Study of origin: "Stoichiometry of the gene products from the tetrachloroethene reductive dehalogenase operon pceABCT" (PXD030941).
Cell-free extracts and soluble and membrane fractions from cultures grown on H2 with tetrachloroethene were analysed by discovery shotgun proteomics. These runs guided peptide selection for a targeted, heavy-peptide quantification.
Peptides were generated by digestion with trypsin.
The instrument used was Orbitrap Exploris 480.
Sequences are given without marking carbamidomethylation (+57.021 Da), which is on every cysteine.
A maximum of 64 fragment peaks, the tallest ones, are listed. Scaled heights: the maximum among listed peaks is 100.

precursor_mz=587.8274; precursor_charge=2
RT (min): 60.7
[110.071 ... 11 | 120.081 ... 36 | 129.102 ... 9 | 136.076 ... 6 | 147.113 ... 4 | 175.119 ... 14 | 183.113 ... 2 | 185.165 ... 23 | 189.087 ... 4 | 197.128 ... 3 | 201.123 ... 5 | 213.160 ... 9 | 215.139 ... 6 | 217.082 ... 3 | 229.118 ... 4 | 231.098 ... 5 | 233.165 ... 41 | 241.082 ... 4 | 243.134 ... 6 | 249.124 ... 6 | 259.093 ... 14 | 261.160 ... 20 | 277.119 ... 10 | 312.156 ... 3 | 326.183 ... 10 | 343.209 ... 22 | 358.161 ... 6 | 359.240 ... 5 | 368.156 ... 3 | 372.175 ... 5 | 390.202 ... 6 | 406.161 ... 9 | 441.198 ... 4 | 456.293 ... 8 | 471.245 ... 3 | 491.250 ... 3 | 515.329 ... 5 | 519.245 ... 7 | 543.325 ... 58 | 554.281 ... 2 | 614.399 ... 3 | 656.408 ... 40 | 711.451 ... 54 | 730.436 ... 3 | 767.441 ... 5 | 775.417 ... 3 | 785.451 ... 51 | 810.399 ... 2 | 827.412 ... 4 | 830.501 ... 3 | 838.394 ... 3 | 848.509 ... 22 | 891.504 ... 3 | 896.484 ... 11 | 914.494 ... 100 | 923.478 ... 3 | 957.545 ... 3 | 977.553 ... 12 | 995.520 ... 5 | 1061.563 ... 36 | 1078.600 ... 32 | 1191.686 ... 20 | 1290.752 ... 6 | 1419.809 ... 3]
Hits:
* IFEEISIPAR | 0.99
PTMs: none | Elemental formula: C54H87N13O16 | Monoisotopic mass: 1173.6394 Da | Precursor mass error: +0.7 ppm | Cleavages seen: 8 of 9 | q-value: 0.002 | Observed mass: 1173.640 Da | Stretches of unproven order: P8-A9
Fragment ions:
[110.071 ... 11 "?" | 120.081 ... 36 "Imm-F" | 129.102 ... 9 "?" | 136.076 ... 6 "?" | 147.113 ... 4 "?" | 175.119 ... 14 "y1" | 183.113 ... 2 "internal-IS-H2O" | 185.165 ... 23 "?" | 189.087 ... 4 "?" | 197.128 ... 3 "?" | 201.123 ... 5 "internal-IS" | 213.160 ... 9 "?" | 215.139 ... 6 "internal-EI-CO" | 217.082 ... 3 "?" | 229.118 ... 4 "?" | 231.098 ... 5 "internal-EE-CO" | 233.165 ... 41 "a2" | 241.082 ... 4 "internal-EE-H2O" | 243.134 ... 6 "internal-EI" | 249.124 ... 6 "internal-FE-CO" | 259.093 ... 14 "internal-EE" | 261.160 ... 20 "b2" | 277.119 ... 10 "internal-FE" | 312.156 ... 3 "?" | 326.183 ... 10 "y3-NH3" | 343.209 ... 22 "y3" | 358.161 ... 6 "?" | 359.240 ... 5 "?" | 368.156 ... 3 "?" | 372.175 ... 5 "internal-EEI" | 390.202 ... 6 "b3" | 406.161 ... 9 "internal-FEE" | 441.198 ... 4 "?" | 456.293 ... 8 "y4" | 471.245 ... 3 "?" | 491.250 ... 3 "a4" | 515.329 ... 5 "?" | 519.245 ... 7 "b4" | 543.325 ... 58 "y5" | 554.281 ... 2 "?" | 614.399 ... 3 "?" | 656.408 ... 40 "y6" | 711.451 ... 54 "?" | 730.436 ... 3 "?" | 767.441 ... 5 "y7-H2O" | 775.417 ... 3 "?" | 785.451 ... 51 "y7" | 810.399 ... 2 "?" | 827.412 ... 4 "?" | 830.501 ... 3 "?" | 838.394 ... 3 "?" | 848.509 ... 22 "?" | 891.504 ... 3 "?" | 896.484 ... 11 "y8-H2O" | 914.494 ... 100 "y8" | 923.478 ... 3 "?" | 957.545 ... 3 "?" | 977.553 ... 12 "?" | 995.520 ... 5 "?" | 1061.563 ... 36 "y9" | 1078.600 ... 32 "?" | 1191.686 ... 20 "?" | 1290.752 ... 6 "?" | 1419.809 ... 3 "?"]